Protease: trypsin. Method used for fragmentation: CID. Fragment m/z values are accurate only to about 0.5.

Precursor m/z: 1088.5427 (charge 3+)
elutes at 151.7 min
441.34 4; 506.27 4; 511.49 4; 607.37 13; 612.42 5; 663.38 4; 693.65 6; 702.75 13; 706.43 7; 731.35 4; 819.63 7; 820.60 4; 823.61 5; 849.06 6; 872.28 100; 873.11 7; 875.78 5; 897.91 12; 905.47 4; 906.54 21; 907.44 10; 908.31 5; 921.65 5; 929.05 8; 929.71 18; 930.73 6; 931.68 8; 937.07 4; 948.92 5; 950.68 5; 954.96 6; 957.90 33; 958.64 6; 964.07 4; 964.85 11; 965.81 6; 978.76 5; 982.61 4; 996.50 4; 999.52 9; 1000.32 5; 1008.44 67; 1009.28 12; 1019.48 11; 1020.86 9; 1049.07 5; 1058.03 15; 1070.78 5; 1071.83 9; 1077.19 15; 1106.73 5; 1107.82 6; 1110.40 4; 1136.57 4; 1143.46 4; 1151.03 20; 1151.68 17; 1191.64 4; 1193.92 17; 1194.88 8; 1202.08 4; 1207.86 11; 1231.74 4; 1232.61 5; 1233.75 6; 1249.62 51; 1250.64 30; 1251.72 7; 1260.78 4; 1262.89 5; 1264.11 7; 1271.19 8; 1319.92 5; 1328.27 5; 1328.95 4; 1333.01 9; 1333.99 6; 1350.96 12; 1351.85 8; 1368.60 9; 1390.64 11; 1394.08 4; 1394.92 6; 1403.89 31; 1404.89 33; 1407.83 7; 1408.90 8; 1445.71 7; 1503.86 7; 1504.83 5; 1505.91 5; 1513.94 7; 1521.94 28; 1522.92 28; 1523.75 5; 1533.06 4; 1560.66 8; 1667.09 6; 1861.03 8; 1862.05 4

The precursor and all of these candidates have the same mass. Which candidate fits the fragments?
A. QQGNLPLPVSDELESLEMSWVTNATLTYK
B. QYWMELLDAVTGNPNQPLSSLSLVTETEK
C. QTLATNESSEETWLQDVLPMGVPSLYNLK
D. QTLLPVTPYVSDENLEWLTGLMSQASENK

B, namely QYWMELLDAVTGNPNQPLSSLSLVTETEK. Match counts for b and y ions: 5 for A, 26 for B, 0 for C and 2 for D.

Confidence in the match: 0.99
Assignments: 872.28 = y16^2+; 1008.44 = y19^2+; 1249.62 = b10; 957.90 = y18^2+; 1404.89 = y13 isotope; 1403.89 = y13; 1250.64 = b10 isotope; 1521.94 = b13; 1522.92 = b13 isotope; 906.54 = y8; 1151.03 = y22^2+; 1193.92 = y11; 1058.03 = y20^2+; 702.75 = y13^2+; 607.37 = y5; 1350.96 = b11; 1019.48 = y9; 1390.64 = b12-17; 907.44 = y8 isotope; 1351.85 = b11 isotope; 1194.88 = y11 isotope; 1861.03 = b16; 929.05 = y17^2+; 1503.86 = b13-18; 706.43 = y6; 819.63 = y7; 1407.83 = b12; 1106.73 = y10; 1328.27 = y25^2+; 1394.08 = y26^2+; 1231.74 = b10-18; 1862.05 = b16 isotope; 820.60 = y7 isotope; 506.27 = y4